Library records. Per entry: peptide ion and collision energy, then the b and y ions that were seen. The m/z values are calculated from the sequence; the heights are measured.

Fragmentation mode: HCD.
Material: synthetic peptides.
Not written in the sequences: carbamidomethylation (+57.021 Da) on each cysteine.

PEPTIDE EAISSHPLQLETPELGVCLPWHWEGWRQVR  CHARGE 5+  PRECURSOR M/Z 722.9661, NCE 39
175.119 41 y1
201.087 26 b2
274.187 6 y2
314.171 2 b3
401.228 7 y6^2
402.246 7 y3
418.548 4 y9^3
465.749 3 y7^2
480.574 1 y10^3
512.925 6 y11^3
538.790 2 b10^2
558.789 15 y8^2
625.294 9 b6
627.318 27 y9^2
655.993 2 y15^3
720.358 12 y10^2
768.884 100 y11^2
801.448 13 y6
825.426 17 y12^2
835.431 7 b8
905.441 39 y13^2
930.490 3 y7
954.976 10 y14^2
956.466 2 b25^3
963.489 12 b9
983.486 35 y15^2
1040.028 20 y16^2
1076.573 5 b10
1104.550 11 y17^2
1116.570 3 y8
1153.076 5 y18^2
1205.616 4 b11
1536.761 2 y11

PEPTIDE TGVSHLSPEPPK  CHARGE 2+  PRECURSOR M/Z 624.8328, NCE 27
147.113 2 y1
159.076 3 b2
244.166 17 y2
258.145 7 b3
341.218 100 y3
345.177 5 b4
452.748 16 y8^2
454.727 1 b9^2
470.261 1 y4
482.236 11 b5
496.264 33 y9^2
503.254 6 b10^2
545.798 14 y10^2
567.314 16 y5
574.309 7 y11^2
595.320 24 b6
654.346 30 y6
682.352 20 b7
767.430 25 y7
779.405 2 b8
904.489 11 y8
908.447 64 b9
991.521 16 y9
1005.500 8 b10

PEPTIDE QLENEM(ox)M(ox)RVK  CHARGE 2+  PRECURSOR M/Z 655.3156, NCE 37
147.113 100 y1
242.150 92 b2
246.181 21 y2
371.193 41 b3
402.282 36 y3
939.439 38 y7
1068.481 85 y8

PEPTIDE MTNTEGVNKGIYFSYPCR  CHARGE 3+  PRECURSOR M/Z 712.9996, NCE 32
175.119 53 y1
216.605 6 y3^2
233.095 27 b2
298.136 12 y4^2
335.150 6 y2
432.202 78 y3
448.186 7 b4
577.229 7 b5
595.266 41 y4
645.819 11 y10^2
682.298 100 y5
702.840 17 y11^2
780.885 27 y13^2
829.366 78 y6
845.406 21 y14^2
895.930 18 y15^2
952.952 32 y16^2
992.429 92 y7
1003.475 24 y17^2
1032.478 11 b10
1105.514 19 y8
1145.562 13 b11
1162.535 79 y9
1290.630 14 y10
1404.673 11 y11
1560.763 7 y13

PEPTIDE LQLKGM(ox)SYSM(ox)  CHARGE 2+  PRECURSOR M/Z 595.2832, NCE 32
166.053 95 y1
242.150 61 b2
253.085 100 y2
355.234 13 b3
416.149 6 y3
503.181 2 y4
512.760 2 b9^2
687.386 9 b6
707.237 4 y6
774.418 9 b7
835.332 11 y7
937.481 10 b8
948.417 27 y8
1024.513 5 b9

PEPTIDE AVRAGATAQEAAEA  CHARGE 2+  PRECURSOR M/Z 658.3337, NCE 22
171.113 1 b2
219.098 19 y2
290.135 13 y3
327.214 4 b3
361.172 6 y4
398.251 1 b4
413.730 5 b9^2
455.272 1 b5
478.251 26 b10^2
490.214 4 y5
513.770 71 b11^2
526.310 5 b6
549.289 74 b12^2
573.281 1 y12^2
613.810 100 b13^2
618.273 3 y6
622.815 1 y13^2
627.357 5 b7
689.310 2 y7
698.394 7 b8
790.358 1 y8
826.453 13 b9
955.496 17 b10
989.453 2 y11
1026.533 26 b11
1097.570 37 b12
1145.555 1 y12

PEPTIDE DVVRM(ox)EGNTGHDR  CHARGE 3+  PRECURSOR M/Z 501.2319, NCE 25
175.119 9 y1
214.106 13 y3^2
215.103 36 b2
242.617 8 y4^2
290.146 7 y2
293.141 18 y5^2
314.171 5 b3
350.162 5 y6^2
378.673 10 y7^2
402.189 4 b7^2
427.205 16 y3
459.211 10 b8^2
470.272 3 b4
484.226 55 y4
509.735 20 b9^2
585.274 35 y5
594.762 23 y10^2
606.775 5 b11^2
644.297 100 y11^2
664.288 10 b12^2
699.317 14 y6
746.350 12 b6
756.338 5 y7
803.372 12 b7
917.415 14 b8
1018.462 6 b9

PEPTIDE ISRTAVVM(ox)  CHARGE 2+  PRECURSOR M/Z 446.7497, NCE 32
166.053 100 y1
201.123 13 b2
265.122 32 y2
314.692 1 b6^2
357.224 4 b3
458.272 2 b4
529.309 19 b5
628.378 94 b6
692.376 2 y6
727.446 60 b7
779.408 10 y7